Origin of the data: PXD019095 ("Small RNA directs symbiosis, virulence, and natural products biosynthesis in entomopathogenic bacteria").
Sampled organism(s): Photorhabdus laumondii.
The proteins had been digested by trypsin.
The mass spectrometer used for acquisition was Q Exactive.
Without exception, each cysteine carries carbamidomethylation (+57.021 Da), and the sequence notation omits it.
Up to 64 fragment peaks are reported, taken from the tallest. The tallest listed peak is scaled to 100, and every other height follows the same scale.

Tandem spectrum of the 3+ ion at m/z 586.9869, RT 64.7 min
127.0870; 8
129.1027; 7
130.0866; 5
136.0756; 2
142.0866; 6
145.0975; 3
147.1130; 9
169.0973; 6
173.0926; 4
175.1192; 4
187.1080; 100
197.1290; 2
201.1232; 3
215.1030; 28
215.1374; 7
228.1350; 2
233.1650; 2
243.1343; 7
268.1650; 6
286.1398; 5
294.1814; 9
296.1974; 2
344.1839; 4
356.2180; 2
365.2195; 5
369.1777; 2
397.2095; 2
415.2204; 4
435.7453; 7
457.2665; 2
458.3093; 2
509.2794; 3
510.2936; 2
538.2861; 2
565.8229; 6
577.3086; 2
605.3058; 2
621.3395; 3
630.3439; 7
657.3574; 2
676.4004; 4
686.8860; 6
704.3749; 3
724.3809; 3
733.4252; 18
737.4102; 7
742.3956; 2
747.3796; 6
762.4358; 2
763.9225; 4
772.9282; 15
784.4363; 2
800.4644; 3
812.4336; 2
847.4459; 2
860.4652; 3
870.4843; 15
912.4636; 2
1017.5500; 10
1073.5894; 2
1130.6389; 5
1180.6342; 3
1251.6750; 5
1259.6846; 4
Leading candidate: DVATLELFHGPTLAFK
Confidence: 99%
Mods: none
Elemental formula: C83H127N19O23
Calculated mass: 1757.9352 Da
Matched intensity: 78%
Protein match: Threonine synthase (thrC, A0A6L9JS78)
Location: 92-107
Organism: Photorhabdus laumondii
Measured neutral mass: 1757.939 Da
Assignments:
y1 147.1130
y2 294.1814
y3 365.2195
y6 676.4004
y7 733.4252
y8 870.4843
y8(2+) 435.7453
y9 1017.5500
y9(2+) 509.2794
y10 1130.6389
y10(2+) 565.8229
y11 1259.6846
y11(2+) 630.3439
y12(2+) 686.8860
y13(2+) 737.4102
y14(2+) 772.9282
b2 215.1030
b3 286.1398
b7 742.3956
y1-H2O 129.1027
y1-NH3 130.0866
y11-H2O(2+) 621.3395
y14-H2O(2+) 763.9225
b4-H2O 369.1777
a2 187.1080
int. AT-CO 145.0975
int. AT 173.0926
int. TL-H2O 197.1290
int. TL 215.1374
int. LE 243.1343
int. TLE 344.1839
int. LEL 356.2180
int. ATLE 415.2204
int. TLEL 457.2665